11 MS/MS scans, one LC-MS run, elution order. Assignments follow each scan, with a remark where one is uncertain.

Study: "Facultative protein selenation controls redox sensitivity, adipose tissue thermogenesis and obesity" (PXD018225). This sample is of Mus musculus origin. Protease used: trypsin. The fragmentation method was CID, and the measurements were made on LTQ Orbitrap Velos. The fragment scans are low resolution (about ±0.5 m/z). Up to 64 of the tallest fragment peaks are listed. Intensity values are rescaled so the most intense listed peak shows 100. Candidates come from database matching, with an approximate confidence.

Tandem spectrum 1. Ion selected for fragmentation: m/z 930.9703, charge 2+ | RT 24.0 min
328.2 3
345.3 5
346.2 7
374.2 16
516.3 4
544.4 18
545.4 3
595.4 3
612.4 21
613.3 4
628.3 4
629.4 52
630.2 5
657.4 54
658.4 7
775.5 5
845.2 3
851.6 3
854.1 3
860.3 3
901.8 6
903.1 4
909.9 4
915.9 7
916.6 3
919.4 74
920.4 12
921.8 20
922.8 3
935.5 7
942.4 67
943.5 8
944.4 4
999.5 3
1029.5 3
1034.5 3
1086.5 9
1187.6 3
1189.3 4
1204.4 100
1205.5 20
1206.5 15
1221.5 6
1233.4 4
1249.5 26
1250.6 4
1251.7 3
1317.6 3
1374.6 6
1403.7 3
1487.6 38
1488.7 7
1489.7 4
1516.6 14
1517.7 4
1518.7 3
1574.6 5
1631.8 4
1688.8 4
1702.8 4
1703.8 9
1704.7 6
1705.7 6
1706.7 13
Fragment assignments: 345.3 y3 +P[+15.9949]GR; 612.4 y6 +PGL; 775.5 y7 +Y; 919.4 y9 +SG; 1034.5 y10 +D; 1204.4 y12 +P[+15.9949]G; 1317.6 y13 +I; 1374.6 y14 +G; 1487.6 y15 +P[+15.9949]; 1574.6 y16 +S; 374.2 b2 +[+229.1629]-GS; 544.4 b4 +P[+15.9949]G; 657.4 b5 +I; 942.4 b8 +P[+15.9949]GD; 1029.5 b9 +S; 1086.5 b10 +G; 1249.5 b11 +Y; 1403.7 b13 +PG; 1516.6 b14 +L; 328.2 y3-NH3; 595.4 y6-NH3; 1187.6 y12-NH3; 346.2 a2; 516.3 a4; 629.4 a5; 1221.5 a11; 921.8 p-H2O^2; 545.4 b4 iso1; 613.3 y6 iso1; 658.4 b5 iso1; 920.4 y9 iso1; 943.5 b8 iso1; 1205.5 y12 iso1; 1250.6 b11 iso1; 1517.7 b14 iso1
Suggested sequence: [+229.1629]-GSP[+15.9949]GIP[+15.9949]GDSGYPGLP[+15.9949]GR - likely

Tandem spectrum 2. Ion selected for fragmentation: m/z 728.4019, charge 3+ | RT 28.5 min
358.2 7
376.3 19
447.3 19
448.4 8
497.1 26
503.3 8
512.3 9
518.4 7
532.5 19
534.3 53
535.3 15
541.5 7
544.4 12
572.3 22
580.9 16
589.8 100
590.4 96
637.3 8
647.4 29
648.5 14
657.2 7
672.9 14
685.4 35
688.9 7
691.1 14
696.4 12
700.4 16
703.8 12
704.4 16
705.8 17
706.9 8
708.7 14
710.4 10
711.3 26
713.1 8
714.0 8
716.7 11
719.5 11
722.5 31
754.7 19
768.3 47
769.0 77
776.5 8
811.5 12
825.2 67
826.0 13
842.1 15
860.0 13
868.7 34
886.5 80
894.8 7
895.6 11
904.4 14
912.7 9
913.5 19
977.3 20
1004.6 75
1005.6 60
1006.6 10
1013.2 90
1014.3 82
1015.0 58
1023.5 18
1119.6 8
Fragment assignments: 376.3 y1 +K[+229.1629]; 447.3 y2 +A; 534.3 y3 +S; 647.4 y4 +L; 776.5 y5 +E; 1004.6 y6 +C[+125.0477]; 1119.6 y7 +D; 913.5 y11^2; 358.2 b1 +[+229.1629]-Q; 497.1 b4^2 +K[+229.1629]YN; 532.5 b5^2 +A; 589.8 b6^2 +D; 703.8 b7^2 +C[+125.0477]; 768.3 b8^2 +E; 825.2 b9^2 +L; 868.7 b10^2 +S; 580.9 b6-H2O^2; 448.4 y2 iso1; 535.3 y3 iso1; 648.5 y4 iso1; 1005.6 y6 iso1
Suggested sequence: [+229.1629]-QK[+229.1629]YNADC[+125.0477]ELSAK[+229.1629] isolated at M+1 - confident
Formula: C87[13C]12H159N20[15N]3O29S

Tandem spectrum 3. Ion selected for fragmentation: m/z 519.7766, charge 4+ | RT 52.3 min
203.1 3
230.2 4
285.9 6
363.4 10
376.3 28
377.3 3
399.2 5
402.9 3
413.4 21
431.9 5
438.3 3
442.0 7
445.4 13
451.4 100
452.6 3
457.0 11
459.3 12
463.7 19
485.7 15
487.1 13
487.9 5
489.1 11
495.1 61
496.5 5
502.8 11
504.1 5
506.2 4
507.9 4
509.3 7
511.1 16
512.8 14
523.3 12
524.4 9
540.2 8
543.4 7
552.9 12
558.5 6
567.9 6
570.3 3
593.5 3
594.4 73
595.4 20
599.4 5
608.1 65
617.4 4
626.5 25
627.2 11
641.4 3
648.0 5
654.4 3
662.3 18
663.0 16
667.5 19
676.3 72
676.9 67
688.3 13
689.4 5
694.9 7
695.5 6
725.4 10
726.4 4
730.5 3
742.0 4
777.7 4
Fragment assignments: 376.3 y1 +K[+229.1629]; 523.3 y2 +F; 594.4 y3 +A; 725.4 y4 +M; 552.9 y7^2 +LEH; 626.5 y8^2 +F; 694.9 y9^2 +H; 463.7 y9^3; 730.5 y10^2 +A; 540.2 y12^3 +GT; 459.3 b2 +[+229.1629]-NN[+0.9840]; 617.4 b4 +GT; 688.3 b5 +A; 413.4 b6^2 +H; 487.1 b7^2 +F; 543.4 b8^2 +L; 608.1 b9^2 +E; 676.3 b10^2 +H; 451.4 b10^3; 742.0 b11^2 +M; 495.1 b11^3; 667.5 b10-H2O^2; 377.3 y1 iso1; 595.4 y3 iso1; 689.4 b5 iso1; 726.4 y4 iso1
Suggested sequence: [+229.1629]-NN[+0.9840]GTAHFLEHMAFK[+229.1629] - probable; else [+229.1629]-N[+0.9840]NGTAHFLEHMAFK[+229.1629] - unlikely
Formula: C88[13C]8H144N22[15N]2O25S; Precursor error: +5.2 ppm

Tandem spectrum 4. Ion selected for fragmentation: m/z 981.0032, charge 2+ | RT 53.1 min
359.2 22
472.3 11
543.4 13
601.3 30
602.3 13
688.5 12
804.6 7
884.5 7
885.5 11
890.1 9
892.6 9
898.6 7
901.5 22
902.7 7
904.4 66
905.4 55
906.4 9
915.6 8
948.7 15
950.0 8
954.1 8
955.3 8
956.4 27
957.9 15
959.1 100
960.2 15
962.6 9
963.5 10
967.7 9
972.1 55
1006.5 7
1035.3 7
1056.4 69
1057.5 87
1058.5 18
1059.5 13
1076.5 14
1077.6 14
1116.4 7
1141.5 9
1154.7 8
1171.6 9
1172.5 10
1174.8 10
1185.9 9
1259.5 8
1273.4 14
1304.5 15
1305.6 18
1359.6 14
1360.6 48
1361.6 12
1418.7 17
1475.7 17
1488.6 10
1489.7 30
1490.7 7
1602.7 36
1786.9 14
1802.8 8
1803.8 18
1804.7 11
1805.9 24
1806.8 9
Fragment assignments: 543.4 y5; 884.5 y7 +C[+125.0477]I; 955.3 y8 +A; 1056.4 y9 +T; 1171.6 y10 +D; 1359.6 y12 +ST; 1488.6 y13 +E; 359.2 b1 +[+229.1629]-E; 472.3 b2 +I; 601.3 b3 +E; 904.4 b6 +STD; 1076.5 b8 +TA; 1304.5 b9 +C[+125.0477]; 602.3 b3 iso1
Suggested sequence: [+229.1629]-EIESTDTAC[+125.0477]IGPTLR isolated at M+1 - confident
Formula: C80[13C]4H139N20[15N]O30S

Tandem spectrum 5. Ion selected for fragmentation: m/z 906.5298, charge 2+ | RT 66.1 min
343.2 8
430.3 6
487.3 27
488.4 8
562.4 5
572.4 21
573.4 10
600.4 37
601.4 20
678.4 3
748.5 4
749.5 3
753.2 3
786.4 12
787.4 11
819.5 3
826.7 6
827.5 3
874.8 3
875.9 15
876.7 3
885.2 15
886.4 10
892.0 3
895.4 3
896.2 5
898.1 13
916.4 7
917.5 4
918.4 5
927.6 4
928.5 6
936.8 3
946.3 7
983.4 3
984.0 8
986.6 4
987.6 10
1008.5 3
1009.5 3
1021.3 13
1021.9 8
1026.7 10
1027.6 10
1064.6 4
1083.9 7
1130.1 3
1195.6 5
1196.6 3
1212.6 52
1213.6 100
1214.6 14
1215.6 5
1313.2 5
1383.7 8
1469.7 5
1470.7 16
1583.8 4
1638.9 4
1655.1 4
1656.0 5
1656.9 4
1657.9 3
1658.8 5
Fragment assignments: 786.4 y7; 885.2 y8 +V; 986.6 y9 +T; 1212.6 y11 +PE; 1469.7 y14 +SGI; 343.2 b1 +[+229.1629]-L; 430.3 b2 +S; 487.3 b3 +G; 600.4 b4 +I; 927.6 b7 +PET; 1026.7 b8 +V; 1195.6 y11-NH3; 1008.5 b8-H2O; 572.4 a4; 488.4 b3 iso1; 886.4 y8 iso1; 1196.6 y11-NH3 iso1
Suggested sequence: [+229.1629]-LSGIPETVPLSTVNR - confident
Formula: C77[13C]4H139N20[15N]O25; Precursor error: +5.2 ppm

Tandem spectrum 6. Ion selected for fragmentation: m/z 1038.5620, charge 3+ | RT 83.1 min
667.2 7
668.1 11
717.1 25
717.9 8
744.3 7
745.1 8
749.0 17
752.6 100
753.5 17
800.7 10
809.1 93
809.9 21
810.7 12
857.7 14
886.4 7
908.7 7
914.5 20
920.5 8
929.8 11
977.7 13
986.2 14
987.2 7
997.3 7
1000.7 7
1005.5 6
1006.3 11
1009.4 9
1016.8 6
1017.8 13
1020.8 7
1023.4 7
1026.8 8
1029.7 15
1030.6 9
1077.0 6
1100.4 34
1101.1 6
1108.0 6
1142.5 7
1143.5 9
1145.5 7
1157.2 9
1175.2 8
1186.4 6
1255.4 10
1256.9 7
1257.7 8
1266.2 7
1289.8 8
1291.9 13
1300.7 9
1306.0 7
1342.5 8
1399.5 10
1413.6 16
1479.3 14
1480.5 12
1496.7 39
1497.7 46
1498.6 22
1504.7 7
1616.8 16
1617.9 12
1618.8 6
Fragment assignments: 914.5 y8; 1142.5 y10 +LD; 1255.4 y11 +I; 1342.5 y12 +S; 1399.5 y13 +G; 1496.7 y14 +P; 749.0 y14^2; 667.2 b10^2; 717.1 b11^2 +V; 752.6 b12^2 +A; 1616.8 b13 +L; 809.1 b13^2; 857.7 b14^2 +P; 929.8 b16^2 +GS; 986.2 b17^2 +I; 1100.4 b19^2 +LD; 1157.2 b20^2 +N; 1256.9 b22^2 +AQ; 1413.6 b25^2 +SPE; 920.5 b16-H2O^2; 1617.9 b13 iso1
Suggested sequence: [+229.1629]-SNQGRPYTLSVALPGSILDNAQSPELR isolated at M+1 - probable; else [+229.1629]-SN[+0.9840]QGRPYTLSVALPGSILDNAQSPELR - unlikely
Formula: C132[13C]4H223N38[15N]O44

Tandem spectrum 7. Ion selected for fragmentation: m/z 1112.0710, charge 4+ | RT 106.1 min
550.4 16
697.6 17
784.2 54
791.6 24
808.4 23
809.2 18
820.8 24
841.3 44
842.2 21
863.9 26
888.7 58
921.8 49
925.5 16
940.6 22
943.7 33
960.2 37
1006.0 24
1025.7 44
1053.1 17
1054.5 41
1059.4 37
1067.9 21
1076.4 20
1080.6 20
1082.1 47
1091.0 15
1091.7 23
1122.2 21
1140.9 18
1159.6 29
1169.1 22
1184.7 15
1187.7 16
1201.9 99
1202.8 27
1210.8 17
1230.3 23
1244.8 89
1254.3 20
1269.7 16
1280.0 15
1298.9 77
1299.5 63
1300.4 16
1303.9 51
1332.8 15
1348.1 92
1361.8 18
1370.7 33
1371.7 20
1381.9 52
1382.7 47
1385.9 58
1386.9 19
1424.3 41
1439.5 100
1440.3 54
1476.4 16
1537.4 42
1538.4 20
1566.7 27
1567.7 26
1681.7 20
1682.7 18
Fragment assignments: 550.4 y4; 841.3 y6 +QY; 940.6 y7 +V; 1054.5 y8 +N; 1269.7 y10 +SQ; 1370.7 y11 +T; 1566.7 y13 +PV; 1681.7 y14 +D; 1280.0 y20^2; 1476.4 y23^2 +TEY; 808.4 b5; 697.6 b11^2; 943.7 b15^2; 1122.2 b16^2 +K[+229.1629]; 1230.3 b18^2 +ES; 820.8 b18^3; 1303.9 b19^2 +F; 888.7 b20^3 +G; 1381.9 b21^2 +V; 921.8 b21^3; 1439.5 b22^2 +D; 960.2 b22^3; 1537.4 b24^2 +PV; 1201.9 b29^3; 1298.9 b31^3 +QY; 1348.1 b32^3 +F; 791.6 b17^3 or b5-NH3; 842.2 y6 iso1; 1371.7 y11 iso1; 1567.7 y13 iso1; 1682.7 y14 iso1
Suggested sequence: [+229.1629]-HNDVIPTMAQGVTEYK[+229.1629]ESFGVDPVTSQNVQYFLDR isolated at M+2 - confident
Formula: C192[13C]8H306N48[15N]2O62S

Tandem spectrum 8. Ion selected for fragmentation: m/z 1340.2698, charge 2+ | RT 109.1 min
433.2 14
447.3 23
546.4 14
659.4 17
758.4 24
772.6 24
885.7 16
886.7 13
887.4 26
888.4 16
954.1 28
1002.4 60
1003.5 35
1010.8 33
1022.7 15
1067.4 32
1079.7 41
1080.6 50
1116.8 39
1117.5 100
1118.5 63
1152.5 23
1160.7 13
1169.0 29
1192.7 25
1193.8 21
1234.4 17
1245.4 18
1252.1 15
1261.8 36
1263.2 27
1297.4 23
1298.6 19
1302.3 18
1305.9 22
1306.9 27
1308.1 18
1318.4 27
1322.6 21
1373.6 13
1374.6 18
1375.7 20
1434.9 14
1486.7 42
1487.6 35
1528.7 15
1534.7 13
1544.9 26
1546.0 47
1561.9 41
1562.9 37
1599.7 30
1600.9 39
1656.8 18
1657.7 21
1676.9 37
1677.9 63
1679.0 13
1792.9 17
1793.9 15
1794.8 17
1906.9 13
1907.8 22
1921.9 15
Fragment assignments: 447.3 y2 +AK[+229.1629]; 546.4 y3 +V; 659.4 y4 +L; 772.6 y5 +L; 885.7 y6 +L; 1022.7 y7 +H; 1079.7 y8 +G; 1192.7 y9 +L; 1305.9 y10 +L; 1561.9 y12 +QQ; 1676.9 y13 +D; 758.4 b5; 887.4 b6 +E; 1002.4 b7 +D; 1117.5 b8 +D; 1245.4 b9 +Q; 1373.6 b10 +Q; 1486.7 b11 +L; 1599.7 b12 +L; 1656.8 b13 +G; 1793.9 b14 +H; 1906.9 b15 +L; 954.1 b15^2; 1116.8 b18^2 +LLV; 1544.9 y12-NH3; 888.4 b6 iso1; 1003.5 b7 iso1; 1118.5 b8 iso1; 1193.8 y9 iso1; 1487.6 b11 iso1; 1562.9 y12 iso1; 1657.7 b13 iso1; 1794.8 b14 iso1
Suggested sequence: [+229.1629]-ISQAEEDDQQLLGHLLLVAK[+229.1629] isolated at M+1 - probable
Formula: C113[13C]8H202N28[15N]2O37

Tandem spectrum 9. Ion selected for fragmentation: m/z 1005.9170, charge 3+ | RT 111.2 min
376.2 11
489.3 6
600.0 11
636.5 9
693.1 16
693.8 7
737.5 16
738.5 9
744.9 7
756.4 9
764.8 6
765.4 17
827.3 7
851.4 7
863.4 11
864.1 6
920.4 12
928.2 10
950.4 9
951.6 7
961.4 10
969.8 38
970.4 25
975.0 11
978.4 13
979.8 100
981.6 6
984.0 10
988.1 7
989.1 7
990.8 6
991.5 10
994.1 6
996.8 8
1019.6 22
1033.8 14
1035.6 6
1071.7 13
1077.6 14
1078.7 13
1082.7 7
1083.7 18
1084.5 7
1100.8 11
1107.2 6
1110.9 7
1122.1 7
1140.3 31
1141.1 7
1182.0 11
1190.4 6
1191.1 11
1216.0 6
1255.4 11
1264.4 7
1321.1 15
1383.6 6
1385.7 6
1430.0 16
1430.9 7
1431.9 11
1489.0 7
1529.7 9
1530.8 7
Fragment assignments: 376.2 y1 +K[+229.1629]; 489.3 y2 +L; 636.5 y3 +F; 737.5 y4 +T; 978.4 y6 +QL; 1077.6 y7 +V; 744.9 y11^2; 600.0 b6^2; 693.1 b8^2 +AD; 764.8 b10^2 +GS; 863.4 b12^2 +PV; 920.4 b13^2 +N[+0.9840]; 969.8 b14^2 +V; 1019.6 b15^2 +V; 1140.3 b17^2 +QL; 1191.1 b18^2 +T; 1321.1 b20^2 +FL; 1083.7 b16^2 or b5; 738.5 y4 iso1
Suggested sequence: [+229.1629]-K[+229.1629]FSYVDADGSPVN[+0.9840]VVQLTFLK[+229.1629] - possible; else [+229.1629]-K[+229.1629]FSYVDADGSPVNVVQLTFLK[+229.1629] isolated at M+1 - unlikely

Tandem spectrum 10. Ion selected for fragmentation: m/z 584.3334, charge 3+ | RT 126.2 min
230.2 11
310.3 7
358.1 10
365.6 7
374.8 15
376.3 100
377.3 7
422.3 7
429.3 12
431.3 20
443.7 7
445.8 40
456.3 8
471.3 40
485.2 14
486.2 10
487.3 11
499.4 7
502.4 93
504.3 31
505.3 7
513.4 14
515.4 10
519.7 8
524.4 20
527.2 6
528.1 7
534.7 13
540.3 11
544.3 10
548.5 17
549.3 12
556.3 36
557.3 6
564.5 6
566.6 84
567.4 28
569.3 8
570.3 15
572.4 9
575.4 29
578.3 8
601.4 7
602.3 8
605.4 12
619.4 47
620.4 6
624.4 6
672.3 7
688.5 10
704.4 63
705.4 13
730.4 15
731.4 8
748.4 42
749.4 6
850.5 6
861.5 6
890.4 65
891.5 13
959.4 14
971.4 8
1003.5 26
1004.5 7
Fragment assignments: 376.3 y1 +K[+229.1629]; 504.3 y2 +Q; 619.4 y3 +D; 310.3 y3^2; 748.4 y4 +E; 374.8 y4^2; 861.5 y5 +L; 431.3 y5^2; 524.4 y6^2 +W; 605.4 b3 +[+229.1629]-N[+0.9840]FI; 704.4 b4 +V; 890.4 b5 +W; 445.8 b5^2; 1003.5 b6 +L; 502.4 b6^2; 566.6 b7^2 +E; 624.4 b8^2 +D; 688.5 b9^2 +Q; 487.3 y2-NH3; 601.4 y3-H2O; 602.3 y3-NH3; 730.4 y4-H2O; 422.3 y5-H2O^2; 515.4 y6-H2O^2; 578.3 p-H2O^3; 377.3 y1 iso1; 505.3 y2 iso1; 620.4 y3 iso1; 705.4 b4 iso1; 749.4 y4 iso1; 891.5 b5 iso1; 1004.5 b6 iso1
Suggested sequence: [+229.1629]-N[+0.9840]FIVWLEDQK[+229.1629] - probable
Formula: C77[13C]8H129N15[15N]2O22; Precursor error: +4.4 ppm

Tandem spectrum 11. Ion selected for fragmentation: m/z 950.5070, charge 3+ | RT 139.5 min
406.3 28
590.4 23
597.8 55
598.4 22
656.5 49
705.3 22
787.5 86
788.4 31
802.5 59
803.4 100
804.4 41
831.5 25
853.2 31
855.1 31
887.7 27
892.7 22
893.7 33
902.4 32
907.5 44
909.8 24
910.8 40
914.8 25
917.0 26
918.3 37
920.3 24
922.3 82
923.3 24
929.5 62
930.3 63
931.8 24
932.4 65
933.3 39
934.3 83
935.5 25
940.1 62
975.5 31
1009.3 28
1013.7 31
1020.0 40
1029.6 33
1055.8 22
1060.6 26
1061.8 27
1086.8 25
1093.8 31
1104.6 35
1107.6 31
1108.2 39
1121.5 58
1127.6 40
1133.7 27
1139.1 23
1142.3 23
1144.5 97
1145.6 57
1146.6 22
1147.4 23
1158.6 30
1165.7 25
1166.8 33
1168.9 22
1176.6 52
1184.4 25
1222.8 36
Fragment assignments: 406.3 y4; 590.4 y6 +AI; 932.4 y10; 1144.5 y12 +PD; 1060.6 y21^2; 787.5 b13^2; 853.2 b14^2 +M; 1165.7 b21^2; 892.7 b15-H2O^2; 933.3 y10 iso1; 1145.6 y12 iso1
Suggested sequence: [+229.1629]-TLVADTPLTAVDFMPDGATLAIGSSR isolated at M+1 - possible